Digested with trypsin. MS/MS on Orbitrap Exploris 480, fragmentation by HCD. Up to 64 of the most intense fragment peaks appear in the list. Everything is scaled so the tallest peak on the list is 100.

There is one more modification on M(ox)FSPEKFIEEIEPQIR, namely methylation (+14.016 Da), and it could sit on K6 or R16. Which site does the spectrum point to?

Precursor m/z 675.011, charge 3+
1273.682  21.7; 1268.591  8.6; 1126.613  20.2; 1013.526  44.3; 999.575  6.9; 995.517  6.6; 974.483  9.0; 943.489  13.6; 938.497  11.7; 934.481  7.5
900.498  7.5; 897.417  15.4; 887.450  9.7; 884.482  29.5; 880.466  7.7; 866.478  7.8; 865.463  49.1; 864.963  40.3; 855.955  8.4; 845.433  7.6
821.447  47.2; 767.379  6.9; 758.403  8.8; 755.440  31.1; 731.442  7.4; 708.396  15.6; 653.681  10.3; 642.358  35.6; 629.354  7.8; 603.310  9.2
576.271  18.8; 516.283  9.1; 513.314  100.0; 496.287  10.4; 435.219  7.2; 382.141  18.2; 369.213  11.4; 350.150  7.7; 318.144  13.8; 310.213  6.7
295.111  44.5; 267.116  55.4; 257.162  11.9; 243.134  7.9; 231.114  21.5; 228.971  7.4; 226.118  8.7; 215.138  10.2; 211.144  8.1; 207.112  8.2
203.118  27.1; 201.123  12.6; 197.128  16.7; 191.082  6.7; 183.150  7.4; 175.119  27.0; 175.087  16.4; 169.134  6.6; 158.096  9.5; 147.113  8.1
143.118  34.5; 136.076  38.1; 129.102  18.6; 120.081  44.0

site: K6 | peptide: M(ox)FSPEK(me)FIEEIEPQIR. What is seen for y4 at 513.314, y5 at 642.358 and y8 at 1013.526 fits K6 and does not fit R16.

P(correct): 90%
Peak identities: y4 (513.314); a2 (267.116); y14^2 M+1 (865.463); y13^2 (821.447); b2 (295.111); y8 (1013.526); F immonium (120.081); y14^2 (864.963); y5 (642.358); y6 (755.440); y7 (884.482); y1 (175.119); y10 (1273.682); b2-CH4SO (231.114); y9 (1126.613); b3 (382.141); y11^2 (708.396); b7 (897.417); b3-CH4SO (318.144); y4^2 (257.162); y15^2 (938.497); int(PEK(me)) (369.213); y4-NH3 (496.287); prec-CH4SO^3 (653.681); int(IE-CO) (215.138); int(PEK(me)F) (516.283); int(PEK(me)FIE) (758.403); int(PQ) (226.118); b10 (1268.591); y14-H2O^2 (855.955); int(IE) (243.134); y7-H2O (866.478); y8-H2O (995.517)